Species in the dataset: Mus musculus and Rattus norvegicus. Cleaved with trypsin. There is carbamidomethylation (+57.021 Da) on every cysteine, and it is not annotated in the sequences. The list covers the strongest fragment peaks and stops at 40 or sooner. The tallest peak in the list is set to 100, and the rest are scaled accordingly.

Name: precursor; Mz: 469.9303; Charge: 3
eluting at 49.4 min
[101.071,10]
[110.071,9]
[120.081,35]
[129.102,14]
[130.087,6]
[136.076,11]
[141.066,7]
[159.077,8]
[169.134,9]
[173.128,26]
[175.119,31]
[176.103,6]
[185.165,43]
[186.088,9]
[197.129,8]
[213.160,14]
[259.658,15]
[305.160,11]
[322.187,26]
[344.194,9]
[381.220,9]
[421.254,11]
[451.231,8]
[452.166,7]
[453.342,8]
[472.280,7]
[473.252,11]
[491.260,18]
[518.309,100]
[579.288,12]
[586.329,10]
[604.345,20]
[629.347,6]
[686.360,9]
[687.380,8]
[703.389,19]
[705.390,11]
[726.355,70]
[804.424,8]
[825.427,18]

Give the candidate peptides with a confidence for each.
KGGFTLTGQPVFR
Posterior probability: 0.99

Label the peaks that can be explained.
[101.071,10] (imm Q)
[110.071,9] (unknown)
[120.081,35] (imm F)
[129.102,14] (unknown)
[130.087,6] (unknown)
[136.076,11] (unknown)
[141.066,7] (int TG-H2O)
[159.077,8] (int TG)
[169.134,9] (int PV-CO)
[173.128,26] (unknown)
[175.119,31] (y1)
[176.103,6] (unknown)
[185.165,43] (unknown)
[186.088,9] (int GQ)
[197.129,8] (int PV)
[213.160,14] (unknown)
[259.658,15] (y4++)
[305.160,11] (y2-NH3)
[322.187,26] (y2)
[344.194,9] (b7-H2O++)
[381.220,9] (unknown)
[421.254,11] (y3)
[451.231,8] (unknown)
[452.166,7] (unknown)
[453.342,8] (unknown)
[472.280,7] (unknown)
[473.252,11] (b5-H2O)
[491.260,18] (b5)
[518.309,100] (y4)
[579.288,12] (unknown)
[586.329,10] (b6-H2O)
[604.345,20] (b6)
[629.347,6] (y5-NH3)
[686.360,9] (y6-NH3)
[687.380,8] (b7-H2O)
[703.389,19] (y6)
[705.390,11] (b7)
[726.355,70] (unknown)
[804.424,8] (unknown)
[825.427,18] (unknown)

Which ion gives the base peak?
The ion y4 accounts for m/z 518.309: the last 4 residues (PVFR), charge 1+.

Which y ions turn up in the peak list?
y1, y2, y3, y4 and y6.

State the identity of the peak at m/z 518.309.
At m/z 518.309: y4, corresponding to the last 4 residues (PVFR), charge 1+.